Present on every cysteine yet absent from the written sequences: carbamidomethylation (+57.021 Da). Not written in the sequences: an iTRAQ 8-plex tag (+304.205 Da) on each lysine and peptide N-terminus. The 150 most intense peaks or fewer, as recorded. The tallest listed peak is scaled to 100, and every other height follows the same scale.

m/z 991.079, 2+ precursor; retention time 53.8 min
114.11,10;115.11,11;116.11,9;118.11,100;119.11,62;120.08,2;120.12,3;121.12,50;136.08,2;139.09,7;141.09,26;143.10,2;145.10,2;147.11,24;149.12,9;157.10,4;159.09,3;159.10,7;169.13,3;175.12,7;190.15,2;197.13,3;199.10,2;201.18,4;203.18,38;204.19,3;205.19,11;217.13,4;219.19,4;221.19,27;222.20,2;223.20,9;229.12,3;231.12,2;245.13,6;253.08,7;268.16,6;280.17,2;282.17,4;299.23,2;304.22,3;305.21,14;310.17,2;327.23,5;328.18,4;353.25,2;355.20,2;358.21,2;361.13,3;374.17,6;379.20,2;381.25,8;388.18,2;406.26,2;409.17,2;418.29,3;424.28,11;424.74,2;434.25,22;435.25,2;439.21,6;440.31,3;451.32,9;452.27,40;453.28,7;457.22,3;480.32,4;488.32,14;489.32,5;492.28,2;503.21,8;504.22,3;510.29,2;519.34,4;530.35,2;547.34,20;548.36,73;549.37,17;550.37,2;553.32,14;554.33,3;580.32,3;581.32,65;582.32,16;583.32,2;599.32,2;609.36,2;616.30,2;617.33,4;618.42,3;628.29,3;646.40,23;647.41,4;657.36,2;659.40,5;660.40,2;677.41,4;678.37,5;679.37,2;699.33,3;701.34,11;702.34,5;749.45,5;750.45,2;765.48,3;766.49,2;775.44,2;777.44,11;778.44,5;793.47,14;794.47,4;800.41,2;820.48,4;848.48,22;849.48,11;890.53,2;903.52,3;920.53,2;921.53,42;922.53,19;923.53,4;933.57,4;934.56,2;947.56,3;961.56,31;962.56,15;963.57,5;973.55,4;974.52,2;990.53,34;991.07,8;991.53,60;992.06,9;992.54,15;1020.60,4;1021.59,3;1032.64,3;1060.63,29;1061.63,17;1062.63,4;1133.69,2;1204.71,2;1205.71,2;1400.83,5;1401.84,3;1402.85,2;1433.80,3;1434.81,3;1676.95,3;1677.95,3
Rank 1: FEPVALVPFEPK
Confidence in the match: 0.99
Modifications: only the fixed ones | Monoisotopic mass: 1980.1546 Da | Explained intensity: 58% | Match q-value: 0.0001 | Taxon: Penaeus vannamei | Precursor neutral mass: 1980.143 Da
Assignments:
ion	m/z
y1	451.32
y2	548.36
y3	677.41
y5	921.53
y6	1020.60
y7	1133.69
y8	1204.71
y10	1400.83
b1	452.27
b2	581.32
b3	678.37
b4	777.44
b5	848.48
b6	961.56
b7	1060.63
b10	1433.80
y2-H2O	530.35
y3-H2O	659.40
y5-H2O	903.52
a1	424.28
a2	553.32
a4	749.45
a5	820.48
a6	933.57
p++	991.07
int PV-CO	169.13
int PV	197.13
int PF-CO	217.13
int PF	245.13
int PVA	268.16
int PFE	374.17
int PVAL	381.25
int PVALV	480.32
tag reporter	114.11
tag reporter	115.11
tag reporter	116.11
tag reporter	118.11
tag reporter	119.11
tag reporter	120.12
tag reporter	121.12
b1 iso1	453.28
y2 iso1	549.37
y2 iso2	550.37
a2 iso1	554.33
b2 iso1	582.32
b2 iso2	583.32
y3-H2O iso1	660.40
b3 iso1	679.37
a4 iso1	750.45
b4 iso1	778.44
b5 iso1	849.48
y5 iso1	922.53
y5 iso2	923.53
b6 iso1	962.56
b6 iso2	963.57
y6 iso1	1021.59
b7 iso1	1061.63
b7 iso2	1062.63
y8 iso1	1205.71
y10 iso1	1401.84
y10 iso2	1402.85
b10 iso1	1434.81

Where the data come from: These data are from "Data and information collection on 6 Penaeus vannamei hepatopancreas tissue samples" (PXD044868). This one is from Penaeus vannamei. Recorded for this sample: material: hepatopancreas; treatment: white spot syndrome virus infection; time: 12 h post infection. The peptides come from proteins digested with trypsin. MS instrument: Q Exactive HF.